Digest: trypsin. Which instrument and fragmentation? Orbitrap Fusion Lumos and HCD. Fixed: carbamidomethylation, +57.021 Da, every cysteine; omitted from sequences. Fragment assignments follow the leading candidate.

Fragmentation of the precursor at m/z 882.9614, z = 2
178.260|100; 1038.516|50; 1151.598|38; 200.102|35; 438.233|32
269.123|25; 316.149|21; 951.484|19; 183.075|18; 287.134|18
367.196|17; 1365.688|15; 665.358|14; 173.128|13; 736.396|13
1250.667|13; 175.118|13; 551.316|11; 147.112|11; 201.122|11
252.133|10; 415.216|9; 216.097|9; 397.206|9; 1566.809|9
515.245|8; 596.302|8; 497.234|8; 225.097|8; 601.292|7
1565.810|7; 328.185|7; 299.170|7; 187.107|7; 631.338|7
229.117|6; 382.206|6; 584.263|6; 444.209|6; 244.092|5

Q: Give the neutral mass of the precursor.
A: The calculation (m/z − 1.00728) × 2 returns 1763.908 Da.

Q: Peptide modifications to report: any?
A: No, nothing to report.

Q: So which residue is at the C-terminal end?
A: Lysine (K).

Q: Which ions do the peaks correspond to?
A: y1 at 147.112 | y3 at 367.196 | y4 at 438.233 | y5 at 551.316 | y6 at 665.358 | y7 at 736.396 | y9 at 951.484 | y10 at 1038.516 | y11 at 1151.598 | y12 at 1250.667 | y13 at 1365.688 | y15 at 1565.810 | b2 at 200.102 | b3 at 287.134 | b5 at 515.245 | b2-NH3 at 183.075 | b3-H2O at 269.123 | b4-H2O at 382.206 | b5-H2O at 497.234 | b6-H2O at 596.302 | SL-CO internal at 173.128 | SL internal at 201.122 | QS internal at 216.097 | LD internal at 229.117 | ANI internal at 299.170 | SLD internal at 316.149 | LDV internal at 328.185 | SLDV internal at 415.216 | QSLD internal at 444.209 | y15 isotope at 1566.809

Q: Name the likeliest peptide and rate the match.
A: AQSLDVLSSQANIAGYK
Est. probability: 99%

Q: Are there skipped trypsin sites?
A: No missed cleavages.

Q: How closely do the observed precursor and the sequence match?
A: The expected m/z is 882.9600, making the error +1.6 ppm.